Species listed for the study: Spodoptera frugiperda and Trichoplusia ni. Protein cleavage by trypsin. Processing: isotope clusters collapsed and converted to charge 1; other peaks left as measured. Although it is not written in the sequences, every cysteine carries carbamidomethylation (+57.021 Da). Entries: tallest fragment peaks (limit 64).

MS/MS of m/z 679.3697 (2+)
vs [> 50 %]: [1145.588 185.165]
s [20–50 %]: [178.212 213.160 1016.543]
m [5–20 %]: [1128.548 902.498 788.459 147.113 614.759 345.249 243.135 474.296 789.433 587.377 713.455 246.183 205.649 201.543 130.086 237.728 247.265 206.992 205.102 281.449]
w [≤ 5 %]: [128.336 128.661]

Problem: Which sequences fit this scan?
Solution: VIENNSNLEVVK
Confidence: confident
Alternative assignments: none found

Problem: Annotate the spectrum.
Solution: 130.086: y1-NH3; 147.113: y1; 185.165: a2; 213.160: b2; 243.135: internal IE; 246.183: y2; 345.249: y3; 474.296: y4; 587.377: y5; 788.459: y7; 902.498: y8; 1016.543: y9; 1128.548: y10-NH3; 1145.588: y10

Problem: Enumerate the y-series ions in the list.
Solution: y1, y2, y3, y4, y5, y7, y8, y9 and y10.